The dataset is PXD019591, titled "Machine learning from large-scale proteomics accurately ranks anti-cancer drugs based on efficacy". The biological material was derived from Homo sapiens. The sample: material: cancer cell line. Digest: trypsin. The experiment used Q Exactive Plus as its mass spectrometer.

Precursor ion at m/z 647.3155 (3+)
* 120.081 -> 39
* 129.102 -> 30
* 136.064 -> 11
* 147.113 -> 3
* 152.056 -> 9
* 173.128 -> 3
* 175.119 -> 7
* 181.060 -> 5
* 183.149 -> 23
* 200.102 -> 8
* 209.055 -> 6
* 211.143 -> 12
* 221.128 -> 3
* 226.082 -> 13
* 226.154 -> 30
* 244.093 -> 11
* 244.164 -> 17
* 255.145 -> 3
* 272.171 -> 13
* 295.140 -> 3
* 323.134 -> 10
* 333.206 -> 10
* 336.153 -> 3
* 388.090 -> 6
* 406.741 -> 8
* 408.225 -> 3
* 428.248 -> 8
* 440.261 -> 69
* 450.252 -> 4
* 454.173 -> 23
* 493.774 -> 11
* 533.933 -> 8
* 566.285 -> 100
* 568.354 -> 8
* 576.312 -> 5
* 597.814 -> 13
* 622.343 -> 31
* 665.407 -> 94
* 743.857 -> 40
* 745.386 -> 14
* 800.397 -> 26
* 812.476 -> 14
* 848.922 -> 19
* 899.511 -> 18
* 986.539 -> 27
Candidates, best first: {"ENPLY[Phospho]GSLSSFPKPAPR": "99%"}
Calculated mass: 1938.9241 Da; Error: +0.3 ppm; Share of listed intensity explained: 82%; Bonds covered: 12 of 16; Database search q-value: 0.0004; From protein: Phosphatidylinositol 3,4,5-trisphosphate 5-phosphatase 1 (INPP5D, Q92835); Position in protein: 1018-1034; Taxon: Homo sapiens; Neutral mass: 1938.925 Da
Identified fragments:
* 120.081 -> 39 <imm F>
* 129.102 -> 30 <n/a>
* 136.064 -> 11 <n/a>
* 147.113 -> 3 <n/a>
* 152.056 -> 9 <n/a>
* 173.128 -> 3 <n/a>
* 175.119 -> 7 <y1>
* 181.060 -> 5 <n/a>
* 183.149 -> 23 <internal PL-CO>
* 200.102 -> 8 <n/a>
* 209.055 -> 6 <n/a>
* 211.143 -> 12 <internal PL>
* 221.128 -> 3 <n/a>
* 226.082 -> 13 <b2-H2O>
* 226.154 -> 30 <internal PK>
* 244.093 -> 11 <b2>
* 244.164 -> 17 <n/a>
* 255.145 -> 3 <y2-NH3>
* 272.171 -> 13 <y2>
* 295.140 -> 3 <n/a>
* 323.134 -> 10 <b3-H2O>
* 333.206 -> 10 <y6²⁺>
* 336.153 -> 3 <n/a>
* 388.090 -> 6 <internal Y[Phospho]GS>
* 406.741 -> 8 <y7²⁺>
* 408.225 -> 3 <n/a>
* 428.248 -> 8 <n/a>
* 440.261 -> 69 <y4>
* 450.252 -> 4 <n/a>
* 454.173 -> 23 <internal PLY[Phospho]>
* 493.774 -> 11 <y9²⁺>
* 533.933 -> 8 <y14³⁺>
* 566.285 -> 100 <y15³⁺>
* 568.354 -> 8 <y5>
* 576.312 -> 5 <n/a>
* 597.814 -> 13 <n/a>
* 622.343 -> 31 <y12²⁺>
* 665.407 -> 94 <y6>
* 743.857 -> 40 <y13²⁺>
* 745.386 -> 14 <n/a>
* 800.397 -> 26 <y14²⁺>
* 812.476 -> 14 <y7>
* 848.922 -> 19 <y15²⁺>
* 899.511 -> 18 <y8>
* 986.539 -> 27 <y9>